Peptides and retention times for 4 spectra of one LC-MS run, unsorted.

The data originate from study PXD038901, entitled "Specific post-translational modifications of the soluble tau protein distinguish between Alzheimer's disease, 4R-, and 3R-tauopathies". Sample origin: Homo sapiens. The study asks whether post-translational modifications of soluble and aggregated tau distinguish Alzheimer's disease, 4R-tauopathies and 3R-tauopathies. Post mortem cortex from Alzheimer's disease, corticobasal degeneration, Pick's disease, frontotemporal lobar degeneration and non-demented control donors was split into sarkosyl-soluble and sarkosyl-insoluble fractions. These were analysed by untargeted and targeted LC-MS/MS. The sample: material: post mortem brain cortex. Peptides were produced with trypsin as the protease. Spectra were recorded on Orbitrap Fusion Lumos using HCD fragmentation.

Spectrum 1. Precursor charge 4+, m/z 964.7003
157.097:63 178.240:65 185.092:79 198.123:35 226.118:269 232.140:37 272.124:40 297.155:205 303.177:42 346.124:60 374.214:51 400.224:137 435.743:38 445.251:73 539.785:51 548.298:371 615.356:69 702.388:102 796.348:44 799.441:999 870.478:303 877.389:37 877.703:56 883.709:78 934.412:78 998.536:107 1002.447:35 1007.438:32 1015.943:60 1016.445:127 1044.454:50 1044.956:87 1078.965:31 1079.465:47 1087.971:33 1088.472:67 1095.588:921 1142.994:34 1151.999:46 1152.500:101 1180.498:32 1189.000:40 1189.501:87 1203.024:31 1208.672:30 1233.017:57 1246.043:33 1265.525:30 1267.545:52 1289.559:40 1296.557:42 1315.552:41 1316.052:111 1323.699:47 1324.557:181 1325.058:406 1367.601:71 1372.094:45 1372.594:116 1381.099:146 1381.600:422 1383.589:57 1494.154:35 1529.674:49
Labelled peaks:
  232.14 y2 +GR
  303.18 y3 +A
  374.21 y4 +A
  445.25 y5 +A
  615.36 y7 +GL
  702.39 y8 +S
  799.44 y9 +P
  400.22 y9(2+)
  870.48 y10 +A
  435.74 y10(2+)
  998.54 y11 +Q
  1095.59 y12 +P
  548.30 y12(2+)
  1208.67 y13 +L
  1323.70 y14 +D
  185.09 b2 +SP
  272.12 b3 +S
  1296.56 b13
  1383.59 b14 +S
  877.39 b18(2+)
  934.41 b19(2+) +N
  1015.94 b20(2+) +Y
  1044.45 b21(2+) +G
  1087.97 b22(2+) +S
  1152.00 b23(2+) +Q
  1324.56 b26(2+) +TED
  1381.10 b27(2+) +L
  539.79 y12-NH3(2+)
  1007.44 b20-NH3(2+)
  1078.97 b22-H2O(2+)
  1079.47 b22-NH3(2+)
  1142.99 b23-H2O(2+)
  1315.55 b26-H2O(2+)
  1316.05 b26-NH3(2+)
  1372.09 b27-H2O(2+)
  1372.59 b27-NH3(2+)
  157.10 a2
  198.12 internal PQ-CO
  226.12 internal PQ
  297.16 internal PQA
  346.12 internal TED
  1016.45 b20(2+) isotope
  1044.96 b21(2+) isotope
  1088.47 b22(2+) isotope
  1152.50 b23(2+) isotope
  1325.06 b26(2+) isotope
  1381.60 b27(2+) isotope
Sequence: SPSPSSTAHSYGHSPTTANYGSQTEDLPQAPSGLAAAGR
Reliability: 0.99
tR = 30.1 min

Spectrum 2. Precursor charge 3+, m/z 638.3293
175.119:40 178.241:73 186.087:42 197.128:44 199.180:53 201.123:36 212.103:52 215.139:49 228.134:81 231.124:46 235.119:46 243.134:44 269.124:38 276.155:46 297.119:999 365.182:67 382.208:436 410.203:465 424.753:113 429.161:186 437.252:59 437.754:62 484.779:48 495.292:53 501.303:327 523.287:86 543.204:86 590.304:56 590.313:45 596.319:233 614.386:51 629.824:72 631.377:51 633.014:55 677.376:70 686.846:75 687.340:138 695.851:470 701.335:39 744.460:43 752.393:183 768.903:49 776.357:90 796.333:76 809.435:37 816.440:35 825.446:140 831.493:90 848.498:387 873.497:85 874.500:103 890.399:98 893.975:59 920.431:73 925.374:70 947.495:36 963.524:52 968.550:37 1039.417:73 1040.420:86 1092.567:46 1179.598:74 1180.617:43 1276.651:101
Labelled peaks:
  276.16 y2 +EK
  501.30 y4 +PK
  614.39 y5 +L
  848.50 y7 +PH
  424.75 y7(2+)
  963.52 y8 +D
  1092.57 y9 +E
  1179.60 y10 +S
  590.30 y10(2+)
  1276.65 y11 +P
  695.85 y12(2+) +N
  752.39 y13(2+) +I
  297.12 b3 +[Gln->pyro-Glu]-QGQ
  410.20 b4 +I
  523.29 b5 +I
  629.82 y11-H2O(2+)
  686.85 y12-H2O(2+)
  687.34 y12-NH3(2+)
  269.12 a3
  382.21 a4
  495.29 a5
  186.09 internal GQ
  212.10 internal NP
  228.13 internal IN
  235.12 internal PH
  429.16 internal PSED
Sequence: [Gln->pyro-Glu]-QGQIINPSEDPHLPKEK
Reliability: 0.99
tR = 29.6 min

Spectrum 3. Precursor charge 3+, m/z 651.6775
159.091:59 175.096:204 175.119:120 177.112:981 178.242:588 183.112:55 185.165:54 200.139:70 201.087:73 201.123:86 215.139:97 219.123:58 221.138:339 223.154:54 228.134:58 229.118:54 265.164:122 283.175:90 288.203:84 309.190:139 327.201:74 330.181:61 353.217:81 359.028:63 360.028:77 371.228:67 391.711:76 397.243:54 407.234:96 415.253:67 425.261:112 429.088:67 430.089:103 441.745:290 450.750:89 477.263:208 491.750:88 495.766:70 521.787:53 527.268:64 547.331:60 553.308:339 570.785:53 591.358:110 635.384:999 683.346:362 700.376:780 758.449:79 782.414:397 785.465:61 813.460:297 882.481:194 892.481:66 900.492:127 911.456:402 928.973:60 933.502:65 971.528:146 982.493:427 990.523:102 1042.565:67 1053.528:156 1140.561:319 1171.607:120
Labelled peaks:
  175.12 y1 +R
  288.20 y2 +L
  425.26 y3 +H
  683.35 y5 +EE
  782.41 y6 +V
  391.71 y6(2+)
  911.46 y7 +E
  982.49 y8 +A
  491.75 y8(2+)
  1053.53 y9 +A
  527.27 y9(2+)
  1140.56 y10 +S
  570.79 y10(2+)
  553.31 b5
  700.38 b6 +F
  813.46 b7 +L
  407.23 b7(2+)
  900.49 b8 +S
  450.75 b8(2+)
  971.53 b9 +A
  1042.57 b10 +A
  521.79 b10(2+)
  1171.61 b11 +E
  882.48 b8-H2O
  441.75 b8-H2O(2+)
  477.26 b9-H2O(2+)
  785.47 a7
  183.11 internal LS-H2O
  201.09 internal AE
  201.12 internal LS
  229.12 internal EV
Sequence: [Acetyl]-SRVPAFLSAAEVEEHLR
Reliability: 0.99
tR = 44.6 min

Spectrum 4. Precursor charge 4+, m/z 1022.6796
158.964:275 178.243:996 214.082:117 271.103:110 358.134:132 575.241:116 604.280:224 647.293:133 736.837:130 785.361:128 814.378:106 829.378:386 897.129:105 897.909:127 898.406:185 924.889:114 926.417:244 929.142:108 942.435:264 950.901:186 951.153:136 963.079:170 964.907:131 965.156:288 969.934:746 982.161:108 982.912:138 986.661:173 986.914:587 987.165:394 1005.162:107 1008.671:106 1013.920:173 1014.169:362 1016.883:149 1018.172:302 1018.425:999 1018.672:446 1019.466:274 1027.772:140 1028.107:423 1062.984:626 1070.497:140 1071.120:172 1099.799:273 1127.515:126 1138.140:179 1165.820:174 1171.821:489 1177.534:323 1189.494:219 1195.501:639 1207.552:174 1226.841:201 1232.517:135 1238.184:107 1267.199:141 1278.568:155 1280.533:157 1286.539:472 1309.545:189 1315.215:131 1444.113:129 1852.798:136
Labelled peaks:
  814.38 y7
  942.44 y8 +Q
  1070.50 y9 +Q
  1207.55 y10 +H
  604.28 y10(2+)
  736.84 y13(2+) +AGH
  829.38 y15(2+) +GQ
  897.91 y16(2+) +H
  926.42 y17(2+) +G
  969.93 y18(2+) +S
  1019.47 y19(2+) +V
  1062.98 y20(2+) +S
  1177.53 y22(2+) +TQ
  785.36 y22(3+)
  1278.57 y24(2+) +SD
  1444.11 y27(2+) +SED
  963.08 y27(3+)
  1027.77 y29(3+) +GH
  1099.80 y31(3+) +SE
  1138.14 y32(3+) +D
  1171.82 y33(3+) +T
  1195.50 y34(3+) +A
  1238.18 y35(3+) +Q
  1267.20 y36(3+) +S
  964.91 y37(4+) +G
  1315.22 y38(3+) +S
  986.66 y38(4+)
  575.24 b7
  214.08 b3-H2O
  271.10 b4-H2O
  358.13 b5-H2O
  1016.88 b21-H2O(2+)
  1018.17 parent-H2O(4+)
  1018.43 parent-NH3(4+)
  898.41 y16(2+) isotope
  965.16 y37(4+) isotope
  986.91 y38(4+) isotope
  987.17 y38(4+) 2nd isotope
  1018.67 parent-NH3(4+) isotope
  1028.11 y29(3+) isotope
Sequence: GSSGSQATDSEGHSEDSDTQSVSGHGQAGHHQQSHQESAR
Reliability: 0.99
tR = 13.6 min